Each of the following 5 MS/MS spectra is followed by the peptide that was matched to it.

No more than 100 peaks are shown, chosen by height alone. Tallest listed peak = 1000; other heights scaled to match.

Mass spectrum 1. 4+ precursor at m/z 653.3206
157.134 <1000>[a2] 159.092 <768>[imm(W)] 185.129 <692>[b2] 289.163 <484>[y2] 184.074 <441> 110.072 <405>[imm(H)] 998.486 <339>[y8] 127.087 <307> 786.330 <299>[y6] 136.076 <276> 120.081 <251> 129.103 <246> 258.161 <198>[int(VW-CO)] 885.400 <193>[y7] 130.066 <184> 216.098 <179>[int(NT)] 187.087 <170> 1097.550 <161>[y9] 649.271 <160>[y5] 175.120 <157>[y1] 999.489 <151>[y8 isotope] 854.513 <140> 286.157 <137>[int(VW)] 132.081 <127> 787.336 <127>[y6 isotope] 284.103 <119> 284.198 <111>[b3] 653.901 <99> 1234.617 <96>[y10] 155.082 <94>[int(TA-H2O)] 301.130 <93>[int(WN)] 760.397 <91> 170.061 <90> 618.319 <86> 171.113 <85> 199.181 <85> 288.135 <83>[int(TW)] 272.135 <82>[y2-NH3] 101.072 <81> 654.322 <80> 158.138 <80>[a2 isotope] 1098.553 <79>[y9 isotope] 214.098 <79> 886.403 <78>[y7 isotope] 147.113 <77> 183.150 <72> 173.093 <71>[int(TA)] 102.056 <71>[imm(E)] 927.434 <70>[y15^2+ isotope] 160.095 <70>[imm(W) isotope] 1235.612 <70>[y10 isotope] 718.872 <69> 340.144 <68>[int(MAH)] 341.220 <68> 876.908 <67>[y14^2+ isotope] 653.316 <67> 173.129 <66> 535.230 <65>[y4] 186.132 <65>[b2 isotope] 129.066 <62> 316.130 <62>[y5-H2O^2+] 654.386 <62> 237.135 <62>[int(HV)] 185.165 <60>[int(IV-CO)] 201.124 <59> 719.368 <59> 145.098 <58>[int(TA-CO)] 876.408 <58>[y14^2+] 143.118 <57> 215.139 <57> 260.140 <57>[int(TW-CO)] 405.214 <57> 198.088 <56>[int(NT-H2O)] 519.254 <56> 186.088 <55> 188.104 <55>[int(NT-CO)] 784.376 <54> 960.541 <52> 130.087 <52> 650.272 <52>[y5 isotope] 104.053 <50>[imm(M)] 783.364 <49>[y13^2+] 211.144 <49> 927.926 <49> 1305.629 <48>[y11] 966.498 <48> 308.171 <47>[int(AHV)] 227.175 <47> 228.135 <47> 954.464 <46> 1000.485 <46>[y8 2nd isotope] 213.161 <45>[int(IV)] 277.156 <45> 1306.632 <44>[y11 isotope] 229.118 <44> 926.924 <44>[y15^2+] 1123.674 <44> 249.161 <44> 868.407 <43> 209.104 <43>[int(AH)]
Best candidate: AIVWNTATWEMAHVLVHNMDNR picked at isotope +2 90%; else AIVWN(deam)TATWEMAHVLVHNMDNR picked at isotope +1 5%
The 1 Da shift has two readings: isotope or deamidation.
Theoretical neutral mass: 2607.2475 Da
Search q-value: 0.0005

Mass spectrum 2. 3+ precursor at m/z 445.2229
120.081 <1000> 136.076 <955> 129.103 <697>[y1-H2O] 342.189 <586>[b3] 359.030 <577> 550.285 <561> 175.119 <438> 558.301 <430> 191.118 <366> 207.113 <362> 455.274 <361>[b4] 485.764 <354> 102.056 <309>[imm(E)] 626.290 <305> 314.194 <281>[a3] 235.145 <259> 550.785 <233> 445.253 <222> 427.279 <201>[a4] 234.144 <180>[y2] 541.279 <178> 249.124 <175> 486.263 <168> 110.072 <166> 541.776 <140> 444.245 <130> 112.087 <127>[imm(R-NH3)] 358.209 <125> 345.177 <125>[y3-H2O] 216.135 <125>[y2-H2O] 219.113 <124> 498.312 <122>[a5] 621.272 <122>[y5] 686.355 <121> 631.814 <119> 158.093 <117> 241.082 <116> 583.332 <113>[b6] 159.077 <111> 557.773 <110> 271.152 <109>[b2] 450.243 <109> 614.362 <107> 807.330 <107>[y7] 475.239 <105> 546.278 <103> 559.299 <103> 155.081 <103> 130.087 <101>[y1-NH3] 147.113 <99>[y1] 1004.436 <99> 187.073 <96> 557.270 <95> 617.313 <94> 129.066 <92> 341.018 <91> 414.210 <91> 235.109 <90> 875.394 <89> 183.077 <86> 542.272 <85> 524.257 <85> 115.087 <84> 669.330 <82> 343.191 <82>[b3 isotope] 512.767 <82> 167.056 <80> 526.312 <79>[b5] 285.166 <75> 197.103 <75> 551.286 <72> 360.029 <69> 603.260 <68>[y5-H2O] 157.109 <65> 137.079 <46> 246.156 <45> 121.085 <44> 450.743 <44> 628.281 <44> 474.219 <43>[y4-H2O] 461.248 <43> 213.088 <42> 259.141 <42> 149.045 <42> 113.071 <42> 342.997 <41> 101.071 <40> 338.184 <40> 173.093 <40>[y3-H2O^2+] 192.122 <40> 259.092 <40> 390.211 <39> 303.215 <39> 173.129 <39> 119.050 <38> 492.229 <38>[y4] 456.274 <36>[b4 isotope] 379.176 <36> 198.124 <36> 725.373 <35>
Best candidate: RNALAGEEEESK picked at isotope +1 99%
Theoretical neutral mass: 1331.6317 Da
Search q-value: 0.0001

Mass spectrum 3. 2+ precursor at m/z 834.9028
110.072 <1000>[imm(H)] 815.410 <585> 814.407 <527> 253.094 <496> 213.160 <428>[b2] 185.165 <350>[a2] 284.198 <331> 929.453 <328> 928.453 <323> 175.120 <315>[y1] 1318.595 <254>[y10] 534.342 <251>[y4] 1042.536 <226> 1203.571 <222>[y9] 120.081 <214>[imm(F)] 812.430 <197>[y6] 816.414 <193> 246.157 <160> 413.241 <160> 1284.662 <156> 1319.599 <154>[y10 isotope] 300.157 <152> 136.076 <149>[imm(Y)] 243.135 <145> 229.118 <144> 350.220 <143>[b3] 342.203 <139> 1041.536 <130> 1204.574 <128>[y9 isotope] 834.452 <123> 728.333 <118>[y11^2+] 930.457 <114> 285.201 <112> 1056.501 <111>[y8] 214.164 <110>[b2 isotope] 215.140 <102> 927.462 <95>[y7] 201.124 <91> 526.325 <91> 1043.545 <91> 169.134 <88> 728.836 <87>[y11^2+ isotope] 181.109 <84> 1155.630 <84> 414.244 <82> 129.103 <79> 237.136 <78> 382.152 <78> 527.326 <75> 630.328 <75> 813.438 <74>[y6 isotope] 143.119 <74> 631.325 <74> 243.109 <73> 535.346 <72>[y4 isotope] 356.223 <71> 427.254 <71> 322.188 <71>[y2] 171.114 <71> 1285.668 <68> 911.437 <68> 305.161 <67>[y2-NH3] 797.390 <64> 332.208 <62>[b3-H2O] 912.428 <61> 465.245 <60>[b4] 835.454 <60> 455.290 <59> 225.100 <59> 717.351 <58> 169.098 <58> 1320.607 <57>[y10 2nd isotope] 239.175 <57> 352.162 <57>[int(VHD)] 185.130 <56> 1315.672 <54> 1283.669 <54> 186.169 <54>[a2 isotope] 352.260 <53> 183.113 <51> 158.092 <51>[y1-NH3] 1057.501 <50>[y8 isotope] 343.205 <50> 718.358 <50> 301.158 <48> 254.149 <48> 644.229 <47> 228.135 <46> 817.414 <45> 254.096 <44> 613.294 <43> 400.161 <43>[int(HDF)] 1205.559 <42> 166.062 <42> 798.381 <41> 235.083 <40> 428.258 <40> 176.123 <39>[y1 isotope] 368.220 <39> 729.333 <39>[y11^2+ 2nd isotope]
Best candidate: IVHDFEDYDLVFR picked at isotope +1 99%
Theoretical neutral mass: 1666.7991 Da
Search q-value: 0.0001

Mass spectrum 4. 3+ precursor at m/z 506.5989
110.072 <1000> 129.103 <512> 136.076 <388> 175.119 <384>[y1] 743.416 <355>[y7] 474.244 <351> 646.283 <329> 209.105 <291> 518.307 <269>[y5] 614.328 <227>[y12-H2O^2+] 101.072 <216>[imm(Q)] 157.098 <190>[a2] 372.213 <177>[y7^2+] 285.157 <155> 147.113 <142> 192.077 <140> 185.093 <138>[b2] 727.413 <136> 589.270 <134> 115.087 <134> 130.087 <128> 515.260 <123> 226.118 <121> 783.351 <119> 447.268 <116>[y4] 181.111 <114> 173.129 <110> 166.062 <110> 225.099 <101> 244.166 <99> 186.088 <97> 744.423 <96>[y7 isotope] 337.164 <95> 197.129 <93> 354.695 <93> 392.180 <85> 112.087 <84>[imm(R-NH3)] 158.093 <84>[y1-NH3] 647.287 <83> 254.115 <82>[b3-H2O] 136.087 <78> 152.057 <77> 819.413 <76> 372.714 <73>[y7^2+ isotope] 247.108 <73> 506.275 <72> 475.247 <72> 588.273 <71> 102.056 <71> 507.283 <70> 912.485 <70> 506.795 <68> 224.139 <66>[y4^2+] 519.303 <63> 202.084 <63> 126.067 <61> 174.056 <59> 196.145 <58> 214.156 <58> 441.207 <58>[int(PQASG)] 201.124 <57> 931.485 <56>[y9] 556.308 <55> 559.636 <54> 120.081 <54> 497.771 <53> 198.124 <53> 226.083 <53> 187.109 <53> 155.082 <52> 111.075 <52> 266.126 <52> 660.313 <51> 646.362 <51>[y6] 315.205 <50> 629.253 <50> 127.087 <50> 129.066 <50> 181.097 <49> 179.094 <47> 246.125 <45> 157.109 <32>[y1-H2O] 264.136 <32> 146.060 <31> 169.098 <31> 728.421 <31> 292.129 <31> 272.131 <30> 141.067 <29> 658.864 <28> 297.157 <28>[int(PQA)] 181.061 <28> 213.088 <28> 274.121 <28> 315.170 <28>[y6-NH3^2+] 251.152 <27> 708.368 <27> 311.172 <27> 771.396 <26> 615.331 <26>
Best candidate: SPSLNSSTPQASGKR picked at isotope +1 98%
Theoretical neutral mass: 1515.7641 Da
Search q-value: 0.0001

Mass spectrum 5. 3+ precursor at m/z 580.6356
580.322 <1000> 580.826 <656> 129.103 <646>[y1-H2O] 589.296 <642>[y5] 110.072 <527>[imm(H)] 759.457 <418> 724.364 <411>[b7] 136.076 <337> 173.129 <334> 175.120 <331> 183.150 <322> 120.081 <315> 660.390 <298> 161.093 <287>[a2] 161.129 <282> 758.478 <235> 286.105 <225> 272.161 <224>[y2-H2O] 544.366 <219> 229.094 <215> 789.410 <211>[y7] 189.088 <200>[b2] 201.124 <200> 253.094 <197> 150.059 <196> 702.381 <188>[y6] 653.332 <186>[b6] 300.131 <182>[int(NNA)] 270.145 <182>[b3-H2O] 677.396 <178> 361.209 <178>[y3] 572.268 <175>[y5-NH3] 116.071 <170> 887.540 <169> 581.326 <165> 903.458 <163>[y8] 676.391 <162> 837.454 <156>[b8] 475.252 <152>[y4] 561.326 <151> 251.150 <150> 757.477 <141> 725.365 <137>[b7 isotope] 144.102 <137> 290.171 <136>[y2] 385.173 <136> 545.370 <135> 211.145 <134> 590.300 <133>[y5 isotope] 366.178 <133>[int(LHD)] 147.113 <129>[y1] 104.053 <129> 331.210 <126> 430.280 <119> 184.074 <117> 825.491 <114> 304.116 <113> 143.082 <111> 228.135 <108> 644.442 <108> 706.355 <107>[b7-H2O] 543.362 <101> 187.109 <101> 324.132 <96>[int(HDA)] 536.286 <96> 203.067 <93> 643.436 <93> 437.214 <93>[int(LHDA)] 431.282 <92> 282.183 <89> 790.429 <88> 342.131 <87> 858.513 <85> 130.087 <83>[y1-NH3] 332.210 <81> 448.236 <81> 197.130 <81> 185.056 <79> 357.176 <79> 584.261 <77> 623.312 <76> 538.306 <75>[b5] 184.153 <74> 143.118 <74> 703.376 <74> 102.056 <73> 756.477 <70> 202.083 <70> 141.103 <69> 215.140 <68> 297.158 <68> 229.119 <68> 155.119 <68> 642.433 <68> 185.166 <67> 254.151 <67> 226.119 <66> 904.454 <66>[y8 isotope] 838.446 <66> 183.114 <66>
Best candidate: TSVLHDALNSINNAE(me)K 90%
Theoretical neutral mass: 1738.8850 Da
Precursor error: -0.0 ppm
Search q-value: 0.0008

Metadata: The biological source of the sample is Neurospora crassa. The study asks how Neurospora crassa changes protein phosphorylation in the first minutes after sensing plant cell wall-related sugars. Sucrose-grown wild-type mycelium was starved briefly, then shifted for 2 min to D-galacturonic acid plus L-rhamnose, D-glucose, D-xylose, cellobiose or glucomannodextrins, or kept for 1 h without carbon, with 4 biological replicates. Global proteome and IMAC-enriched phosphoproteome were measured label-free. The digesting enzyme was trypsin. The mass spectrometer was Q Exactive.